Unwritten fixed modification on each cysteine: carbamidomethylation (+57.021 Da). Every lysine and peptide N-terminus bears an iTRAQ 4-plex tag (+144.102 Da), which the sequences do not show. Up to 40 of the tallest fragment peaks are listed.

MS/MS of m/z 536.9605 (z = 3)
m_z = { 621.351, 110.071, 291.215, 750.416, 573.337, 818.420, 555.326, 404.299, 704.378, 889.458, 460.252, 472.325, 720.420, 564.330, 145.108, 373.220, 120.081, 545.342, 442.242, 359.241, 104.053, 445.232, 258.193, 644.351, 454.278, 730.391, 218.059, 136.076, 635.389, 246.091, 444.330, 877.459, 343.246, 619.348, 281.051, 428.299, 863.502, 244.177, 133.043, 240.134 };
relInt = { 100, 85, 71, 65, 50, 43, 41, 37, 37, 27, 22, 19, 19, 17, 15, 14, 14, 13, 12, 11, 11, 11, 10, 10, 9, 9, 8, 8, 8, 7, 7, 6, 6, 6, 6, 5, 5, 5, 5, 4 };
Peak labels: 291.22 = y1 +K, 404.30 = y2 +L, 564.33 = y3 +C, 621.35 = y4 +G, 720.42 = y5 +V, 258.19 = b1 +I, 373.22 = b2 +D, 460.25 = b3 +S, 573.34 = b4 +L, 704.38 = b5 +M, 818.42 = b6 +N, 889.46 = b7 +A, 442.24 = b3-H2O, 555.33 = b4-H2O, 545.34 = a4, 218.06 = int GC, 246.09 = int MN, 104.05 = imm(M), 133.04 = imm(C(cam)), 145.11 = cleaved tag
Interpretation: IDSLMNAVGCLK
Est. probability: 99%
PTMs: only the fixed ones | Precursor error: -1.4 ppm | Intensity explained: 65% | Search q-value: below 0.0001 | Precursor neutral mass: 1607.860 Da

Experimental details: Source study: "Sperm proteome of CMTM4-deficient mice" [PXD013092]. The sample was obtained from Mus musculus. Protease: trypsin. Mass spectrometer: Q Exactive.